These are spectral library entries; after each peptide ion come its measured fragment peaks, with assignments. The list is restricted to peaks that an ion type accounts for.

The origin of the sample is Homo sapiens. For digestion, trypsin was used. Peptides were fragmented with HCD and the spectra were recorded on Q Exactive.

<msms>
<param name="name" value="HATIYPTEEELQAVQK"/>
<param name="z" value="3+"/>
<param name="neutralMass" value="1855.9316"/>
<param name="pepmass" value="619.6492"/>
<mz_values>101.071 102.055 110.072 129.103 130.087 136.076 147.113 209.104 257.161 258.144 275.171 310.148 374.240 405.224 423.236 445.277 573.338 586.301 686.421</mz_values>
<intensity_values>29 70 68 65 33 100 58 52 28 66 37 30 24 26 44 40 27 88 22</intensity_values>
<ion>"immonium Q" "immonium E" "immonium H" "y1-H2O" "y1-NH3" "immonium Y" "y1" "b2" "y2-H2O" "y2-NH3" "y2" "b3" "y3" "b4-H2O" "b4" "y4" "y5" "b5" "y6"</ion>
</msms>
Conf.: secure, 99%

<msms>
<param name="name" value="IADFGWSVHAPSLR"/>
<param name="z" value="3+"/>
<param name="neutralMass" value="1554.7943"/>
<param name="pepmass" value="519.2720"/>
<mz_values>110.072 120.081 157.133 159.091 175.119 185.128 209.104 235.107 244.110 263.103 300.155 320.124 340.692 391.163 433.746 472.289 526.786 543.325 555.296 628.830 680.378 686.346 721.862 779.452 866.484 1109.584</mz_values>
<intensity_values>33 68 100 78 42 60 11 32 13 15 21 15 31 11 17 76 13 66 25 18 78 16 12 25 55 12</intensity_values>
<ion>"immonium H" "immonium F" "a2" "immonium W" "y1" "b2" "internal-HA" "internal-DF-CO" "internal-GW" "internal-DF" "b3" "internal-DFG" "y6++" "internal-ADFG" "y8++" "y4" "y9++" "y5" "y10++" "y11++" "y6" "y12++" "y13++" "y7" "y8" "y10"</ion>
</msms>
Conf.: secure, 99%

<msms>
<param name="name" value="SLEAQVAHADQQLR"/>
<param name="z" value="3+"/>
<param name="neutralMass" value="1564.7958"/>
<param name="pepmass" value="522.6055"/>
<mz_values>101.071 102.055 110.072 143.118 171.113 173.129 175.119 183.113 200.103 200.139 201.123 209.104 228.134 288.203 299.171 311.135 329.145 434.225 544.321 683.347 730.385 867.444 938.480</mz_values>
<intensity_values>12 4 16 4 4 100 15 7 10 6 21 4 4 5 3 8 7 7 5 4 7 6 7</intensity_values>
<ion>"immonium Q" "immonium E" "immonium H" "internal-VA-CO" "internal-VA" "a2" "y1" "b2-H2O" "internal-AQ" "internal-QV-CO" "b2" "internal-AH" "internal-QV" "y2" "internal-AQV" "internal-EAQ-H2O" "internal-EAQ" "y7++" "y4" "y12++" "y6" "y7" "y8"</ion>
</msms>
Conf.: secure, 99%

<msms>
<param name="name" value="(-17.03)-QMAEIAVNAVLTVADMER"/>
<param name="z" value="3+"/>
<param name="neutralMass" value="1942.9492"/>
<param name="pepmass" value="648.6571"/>
<mz_values>102.055 143.117 171.112 175.119 185.128 186.087 197.128 201.086 214.118 215.138 243.079 285.155 286.120 314.115 314.168 356.191 415.162 435.200 443.158 550.227 556.240 621.263 627.277 650.343 720.331 821.379 911.425 916.456 934.463 1033.531</mz_values>
<intensity_values>21 14 11 30 12 11 10 100 10 13 11 48 15 47 10 35 10 30 63 24 23 73 21 8 37 67 19 9 65 17</intensity_values>
<ion>"immonium E" "internal-AV-CO" "internal-AV" "y1" "internal-IA" "internal-NA" "internal-LT-H2O" "internal-AE" "internal-VN" "internal-LT" "b2" "internal-AVN" "a3" "b3" "internal-AEI" "internal-AVNA" "a4" "y3" "b4" "y4" "b5" "y5" "b6" "y12-H2O++" "y6" "y7" "b9" "y8-H2O" "y8" "y9"</ion>
</msms>
Conf.: secure, 99%